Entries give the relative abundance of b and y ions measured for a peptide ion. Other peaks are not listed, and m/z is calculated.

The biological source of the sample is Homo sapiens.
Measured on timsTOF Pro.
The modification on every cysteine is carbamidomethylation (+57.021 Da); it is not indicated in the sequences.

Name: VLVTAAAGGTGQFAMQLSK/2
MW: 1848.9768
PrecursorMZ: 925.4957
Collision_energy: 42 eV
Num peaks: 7
312.228 59 b3
347.229 100 y3
626.387 47 b7
898.499 60 b11
1167.583 91 y11
1224.604 39 y12
1295.641 54 y13

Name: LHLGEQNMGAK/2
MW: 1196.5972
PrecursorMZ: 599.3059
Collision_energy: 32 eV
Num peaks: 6
251.150 51 b2
648.313 100 y6
777.356 67 y7
834.377 37 y8
947.461 43 y9
980.462 62 b9

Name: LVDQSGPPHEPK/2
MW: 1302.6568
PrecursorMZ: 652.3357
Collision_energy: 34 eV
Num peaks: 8
244.166 100 y2
607.320 77 y5
704.373 66 y6
761.394 52 y7
848.426 69 y8
976.485 11 y9
1091.512 54 y10
1190.580 27 y11

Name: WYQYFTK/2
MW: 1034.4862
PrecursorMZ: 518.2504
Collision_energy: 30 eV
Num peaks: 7
350.150 57 b2
395.229 44 y3
478.208 32 b3
558.292 56 y4
686.351 100 y5
849.414 98 y6
889.388 87 b6

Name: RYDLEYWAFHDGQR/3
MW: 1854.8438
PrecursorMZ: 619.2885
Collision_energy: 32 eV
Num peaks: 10
360.199 73 y3
380.180 100 y6++
475.226 49 y4
548.283 71 b4
612.285 59 y5
677.325 17 b5
759.353 32 y6
830.390 66 y7
840.389 86 b6
1026.468 82 b7

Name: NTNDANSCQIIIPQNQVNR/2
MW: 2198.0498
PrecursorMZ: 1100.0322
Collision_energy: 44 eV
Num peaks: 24
216.098 11 b2
289.162 4 y2
388.230 3 y3
445.168 8 b4
516.205 4 b5
516.289 3 y4
630.248 4 b6
630.332 6 y5
717.280 4 b7
758.390 4 y6
855.443 100 y7
877.310 5 b8
968.527 12 y8
1005.369 7 b9
1081.611 10 y9
1118.453 3 b10
1194.695 1 y10
1231.537 14 b11
1322.754 3 y11
1344.621 9 b12
1482.785 3 y12
1569.733 3 b14
1569.817 4 y13
1683.859 3 y14

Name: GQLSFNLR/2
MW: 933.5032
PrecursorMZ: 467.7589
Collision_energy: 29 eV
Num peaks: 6
299.171 37 b3
402.246 100 y3
549.314 37 y4
636.346 87 y5
749.430 87 y6
760.399 30 b7

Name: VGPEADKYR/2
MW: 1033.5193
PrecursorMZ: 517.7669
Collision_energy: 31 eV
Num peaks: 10
338.182 10 y2
383.193 6 b4
466.277 23 y3
569.257 4 b6
581.304 22 y4
652.341 64 y5
781.384 100 y6
860.415 6 b8
878.437 18 y7
935.458 39 y8

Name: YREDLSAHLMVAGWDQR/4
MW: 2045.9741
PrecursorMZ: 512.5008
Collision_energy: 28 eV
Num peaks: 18
303.178 35 y2
418.201 45 b7++
418.204 100 y3
486.730 40 b8++
543.272 46 b9++
564.241 22 b4
604.284 40 y4
608.793 28 b10++
658.327 44 b11++
661.305 46 y5
693.845 49 b12++
722.356 47 b13++
732.342 10 y6
764.357 10 b6
831.411 36 y7
835.394 97 b7
962.451 9 y8
972.453 25 b8

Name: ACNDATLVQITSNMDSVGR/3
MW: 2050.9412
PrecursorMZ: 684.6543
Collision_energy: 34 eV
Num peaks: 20
331.209 44 y3
418.241 48 y4
461.145 40 b4
483.719 73 y9++
532.182 48 b5
533.268 37 y5
633.230 38 b6
664.308 56 y6
746.314 47 b7
760.891 39 y14++
778.351 48 y7
796.409 28 y15++
845.382 81 b8
865.383 100 y8
966.431 61 y9
973.441 28 b9
1079.515 33 y10
1086.525 29 b10
1207.574 52 y11
1306.642 10 y12

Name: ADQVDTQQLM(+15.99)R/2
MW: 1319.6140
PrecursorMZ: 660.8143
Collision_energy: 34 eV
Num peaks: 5
315.130 100 b3
630.273 87 b6
792.403 64 y6
907.430 53 y7
1006.499 35 y8

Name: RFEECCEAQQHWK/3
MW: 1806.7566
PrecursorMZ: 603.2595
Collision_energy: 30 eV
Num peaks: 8
470.251 45 y3
562.262 62 b4
726.368 76 y5
738.293 73 b11++
797.405 100 y6
882.323 42 b6
1011.366 8 b7
1210.462 41 b9

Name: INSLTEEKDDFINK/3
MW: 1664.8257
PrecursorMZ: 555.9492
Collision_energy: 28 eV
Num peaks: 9
261.158 59 y4++
315.166 66 b3
619.799 69 y10++
676.341 100 y11++
719.857 43 y12++
751.362 28 y6
776.878 72 y13++
879.457 21 y7
1238.590 48 y10

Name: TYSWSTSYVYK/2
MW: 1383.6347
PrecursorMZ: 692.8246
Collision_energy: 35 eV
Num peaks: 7
352.150 100 b3
572.308 70 y4
659.340 59 y5
760.388 52 y6
847.420 83 y7
1033.499 39 y8
1120.531 41 y9